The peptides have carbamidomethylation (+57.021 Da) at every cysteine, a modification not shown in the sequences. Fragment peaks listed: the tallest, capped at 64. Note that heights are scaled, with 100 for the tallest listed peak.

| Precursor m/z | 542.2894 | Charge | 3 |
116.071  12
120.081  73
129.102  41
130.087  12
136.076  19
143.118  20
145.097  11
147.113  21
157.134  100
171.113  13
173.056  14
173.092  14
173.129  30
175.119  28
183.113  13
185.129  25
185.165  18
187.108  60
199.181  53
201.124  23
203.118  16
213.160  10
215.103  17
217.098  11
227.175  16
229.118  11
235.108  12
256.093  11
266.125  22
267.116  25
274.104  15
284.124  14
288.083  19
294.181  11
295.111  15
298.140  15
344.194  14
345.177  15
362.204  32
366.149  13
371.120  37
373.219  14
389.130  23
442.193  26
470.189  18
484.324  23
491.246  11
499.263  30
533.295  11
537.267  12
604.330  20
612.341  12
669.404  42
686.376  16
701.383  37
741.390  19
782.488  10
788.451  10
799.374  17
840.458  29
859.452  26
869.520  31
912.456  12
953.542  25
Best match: ALDGDTVIVEIHQSK (99%)
Modified residues: none
Elemental formula: C70H117N19O25
Monoisotopic mass: 1623.8468 Da
Mass error: -0.3 ppm
Share of listed intensity explained: 32%
Annotated peaks:
y1-18	129.10
y1-17	130.09
y1	147.11
a2	157.13
y3-17(2+)	173.09
b2	185.13
GDT-18 internal	256.09
GDT internal	274.10
DGD internal	288.08
y3-18	344.19
y3-17	345.18
y3	362.20
DGDT internal	389.13
y4	499.26
y5	612.34
y6	741.39
y7	840.46
y8	953.54
Apparently also in the isolation window: M(+15.99)FAIIETGGK (2+, m/z 541.78): b2 295.11, b3 366.15, y5 491.25, y6 604.33, y8 788.45

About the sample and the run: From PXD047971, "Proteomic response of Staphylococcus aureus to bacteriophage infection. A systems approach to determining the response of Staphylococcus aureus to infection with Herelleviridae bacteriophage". The biological source of the sample is Staphylococcus aureus. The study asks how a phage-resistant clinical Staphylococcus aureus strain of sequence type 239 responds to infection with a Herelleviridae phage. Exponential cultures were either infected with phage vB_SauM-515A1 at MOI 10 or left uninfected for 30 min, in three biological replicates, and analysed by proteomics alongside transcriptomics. Experimental condition: strain: SA191REV (sequence type 239); material: cells; medium: LB. Protease: trypsin. The experiment used Q Exactive HF as its mass spectrometer.